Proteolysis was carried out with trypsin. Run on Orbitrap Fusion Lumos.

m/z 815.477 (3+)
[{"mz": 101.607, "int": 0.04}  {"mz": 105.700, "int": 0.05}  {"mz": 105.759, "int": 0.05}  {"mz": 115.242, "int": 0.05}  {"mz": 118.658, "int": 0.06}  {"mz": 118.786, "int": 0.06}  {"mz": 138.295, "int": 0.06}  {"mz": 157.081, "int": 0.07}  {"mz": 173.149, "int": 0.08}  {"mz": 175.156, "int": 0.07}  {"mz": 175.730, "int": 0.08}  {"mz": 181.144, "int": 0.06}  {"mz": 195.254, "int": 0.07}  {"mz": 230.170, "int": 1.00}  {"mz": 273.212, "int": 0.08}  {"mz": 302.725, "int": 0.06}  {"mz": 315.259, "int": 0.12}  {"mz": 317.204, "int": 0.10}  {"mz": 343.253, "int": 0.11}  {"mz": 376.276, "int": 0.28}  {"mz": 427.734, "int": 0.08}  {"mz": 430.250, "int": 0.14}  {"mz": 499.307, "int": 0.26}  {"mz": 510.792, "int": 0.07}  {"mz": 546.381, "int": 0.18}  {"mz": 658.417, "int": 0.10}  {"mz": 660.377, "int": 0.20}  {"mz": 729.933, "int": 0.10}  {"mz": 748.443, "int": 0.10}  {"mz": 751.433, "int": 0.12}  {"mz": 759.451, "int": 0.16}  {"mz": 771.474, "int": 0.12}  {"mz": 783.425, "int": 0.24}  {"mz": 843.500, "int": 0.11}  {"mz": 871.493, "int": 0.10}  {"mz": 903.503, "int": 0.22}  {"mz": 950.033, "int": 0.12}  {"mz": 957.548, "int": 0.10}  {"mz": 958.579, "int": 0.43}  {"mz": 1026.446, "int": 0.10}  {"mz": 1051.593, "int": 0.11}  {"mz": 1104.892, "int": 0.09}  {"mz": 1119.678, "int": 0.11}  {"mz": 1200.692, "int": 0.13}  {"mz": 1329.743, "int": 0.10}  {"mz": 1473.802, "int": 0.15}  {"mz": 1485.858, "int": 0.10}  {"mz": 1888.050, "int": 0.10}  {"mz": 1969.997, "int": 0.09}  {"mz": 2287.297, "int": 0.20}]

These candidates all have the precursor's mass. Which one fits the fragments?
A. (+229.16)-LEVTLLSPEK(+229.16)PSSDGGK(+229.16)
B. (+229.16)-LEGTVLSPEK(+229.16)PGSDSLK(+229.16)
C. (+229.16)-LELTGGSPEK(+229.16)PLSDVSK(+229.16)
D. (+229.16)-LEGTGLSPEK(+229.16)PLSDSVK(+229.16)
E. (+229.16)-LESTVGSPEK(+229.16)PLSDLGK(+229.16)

E: (+229.16)-LESTVGSPEK(+229.16)PLSDLGK(+229.16).

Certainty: firm
Annotated peaks: 230.170 (whole tag); 958.579 (y7); 376.276 (y1); 903.503 (b7); 660.377 (b4); 546.381 (y3); 759.451 (b5); 771.474 (y10(2+)); 315.259 (a1); 950.033 (b14(2+)); 1051.593 (y16(2+)); 843.500 (y12(2+)); 343.253 (b1); 658.417 (y8(2+)); 748.443 (y5)